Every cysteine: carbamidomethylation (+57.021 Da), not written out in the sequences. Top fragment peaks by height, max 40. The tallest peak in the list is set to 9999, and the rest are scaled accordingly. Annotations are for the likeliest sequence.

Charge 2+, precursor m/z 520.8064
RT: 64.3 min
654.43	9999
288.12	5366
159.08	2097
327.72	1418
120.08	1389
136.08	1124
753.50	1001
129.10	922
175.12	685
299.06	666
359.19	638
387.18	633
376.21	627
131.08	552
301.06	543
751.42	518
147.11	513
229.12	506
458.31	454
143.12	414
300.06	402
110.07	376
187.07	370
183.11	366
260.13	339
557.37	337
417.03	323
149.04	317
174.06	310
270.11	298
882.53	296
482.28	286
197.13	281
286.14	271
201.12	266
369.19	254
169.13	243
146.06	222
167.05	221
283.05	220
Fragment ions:
a2	131.08
b2	159.08
int VP-CO	169.13
y1	175.12
int GE	187.07
int VP	197.13
int EV-CO	201.12
int EV	229.12
a3	260.13
b3-H2O	270.11
int GEV	286.14
b3	288.12
y6++	327.72
a4	359.19
b4	387.18
y4	458.31
y5	557.37
y6	654.43
y7	753.50
y8	882.53
Putative peptide: TGEVPVVAIR - very strong, 99%
PTMs: none
Calculated mass: 1039.6026 Da
Bond coverage: 6 of 9
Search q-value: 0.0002
Observed mass: 1039.598 Da
Peptide ends: one end was not made by the enzyme
Order not fixed by the main ion series: T1-G2, V7-I9

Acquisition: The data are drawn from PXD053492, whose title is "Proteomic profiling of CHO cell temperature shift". Sample: Cricetulus griseus. Experimental condition: strain: CHO-K1 (monoclonal antibody producing); material: cells; medium: SFM-II; treatment: 37 °C (no shift). Protein cleavage by trypsin. Setup: Orbitrap Eclipse, HCD.